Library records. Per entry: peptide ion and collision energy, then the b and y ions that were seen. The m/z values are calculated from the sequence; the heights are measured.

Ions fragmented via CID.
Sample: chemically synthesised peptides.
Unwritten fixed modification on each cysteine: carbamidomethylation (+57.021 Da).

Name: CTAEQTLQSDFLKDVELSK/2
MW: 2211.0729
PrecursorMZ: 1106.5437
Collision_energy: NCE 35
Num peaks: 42
333.123 21 b(3)
347.229 81 y(3)
462.165 92 b(4)
476.271 191 y(4)
575.340 247 y(5)
590.224 73 b(5)
597.324 23 y(10)++
690.367 338 y(6)
691.272 137 b(6)
761.412 76 y(13)++
804.356 108 b(7)
811.935 84 y(14)++
818.462 341 y(7)
819.377 160 b(14)++
868.912 108 b(15)++
875.965 208 y(15)++
931.546 309 y(8)
932.414 230 b(8)
933.433 134 b(16)++
940.486 299 y(16)++
976.005 352 y(17)++
989.975 77 b(17)++
1019.446 103 b(9)
1026.528 106 y(18)++
1033.491 150 b(18)++
1078.614 895 y(9)
1134.473 178 b(10)
1193.641 321 y(10)
1280.673 999 y(11)
1281.542 295 b(11)
1394.626 164 b(12)
1408.732 518 y(12)
1521.816 521 y(13)
1522.721 316 b(13)
1622.864 387 y(14)
1637.748 283 b(14)
1736.816 247 b(15)
1750.922 93 y(15)
1865.859 185 b(16)
1879.965 67 y(16)
1951.002 49 y(17)
1978.943 105 b(17)

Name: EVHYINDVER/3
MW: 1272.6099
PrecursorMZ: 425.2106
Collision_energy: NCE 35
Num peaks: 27
152.584 1 y(2)++
175.119 63 y(1)
202.119 51 y(3)++
229.118 3 b(2)
259.632 44 y(4)++
265.124 8 b(4)++
304.162 999 y(2)
316.654 86 y(5)++
321.666 17 b(5)++
366.177 4 b(3)
373.196 7 y(6)++
378.687 44 b(6)++
403.230 309 y(3)
436.201 42 b(7)++
454.727 223 y(7)++
485.735 92 b(8)++
518.257 264 y(4)
523.257 15 y(8)++
529.241 13 b(4)
550.256 5 b(9)++
632.300 57 y(5)
642.325 24 b(5)
745.384 1 y(6)
756.367 8 b(6)
871.394 24 b(7)
908.447 1 y(7)
970.463 1 b(8)

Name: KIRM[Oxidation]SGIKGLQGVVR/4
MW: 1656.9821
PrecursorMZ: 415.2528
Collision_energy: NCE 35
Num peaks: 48
137.597 1 y(2)++
175.119 46 y(1)
182.446 1 b(4)+++
187.132 8 y(3)++
199.647 5 b(3)++
211.456 3 b(5)+++
215.642 8 y(4)++
242.186 15 b(2)
268.158 5 b(7)+++
273.165 4 b(4)++
274.187 116 y(2)
279.672 25 y(5)++
286.184 5 y(8)+++
310.857 7 b(8)+++
345.192 15 b(6)++
367.558 74 b(10)+++
373.256 56 y(3)
398.287 9 b(3)
401.734 62 b(7)++
410.245 4 b(11)+++
428.772 27 y(8)++
429.252 13 b(12)+++
430.277 369 y(4)
462.275 16 b(13)+++
465.781 33 b(8)++
472.942 199 y(13)+++
485.314 41 y(9)++
494.292 14 b(9)++
495.297 14 b(14)+++
510.636 999 y(14)+++
513.825 71 y(10)++
545.323 4 b(4)
550.834 64 b(10)++
557.341 56 y(11)++
558.336 108 y(5)
614.863 13 b(11)++
630.858 8 y(12)++
643.374 12 b(12)++
671.420 6 y(6)
689.376 2 b(6)
692.908 6 b(13)++
728.441 17 y(7)
802.460 6 b(7)
856.536 1 y(8)
930.555 1 b(8)
969.620 1 y(9)
987.577 1 b(9)
1100.661 1 b(10)

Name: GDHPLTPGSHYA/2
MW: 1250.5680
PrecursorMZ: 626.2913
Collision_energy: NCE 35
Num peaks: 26
253.118 56 y(2)
310.115 300 b(3)
311.153 34 b(6)++
316.145 2 y(6)++
388.190 7 b(8)++
390.177 63 y(3)
407.167 22 b(4)
423.211 3 y(8)++
471.738 86 y(9)++
477.209 92 y(4)
500.236 460 b(10)++
520.251 147 b(5)
534.231 28 y(5)
540.267 480 y(10)++
581.767 860 b(11)++
597.781 15 y(11)++
621.299 20 b(6)
631.283 239 y(6)
718.352 4 b(7)
732.331 222 y(7)
775.373 21 b(8)
845.415 103 y(8)
862.405 88 b(9)
942.468 999 y(9)
999.464 110 b(10)
1079.527 4 y(10)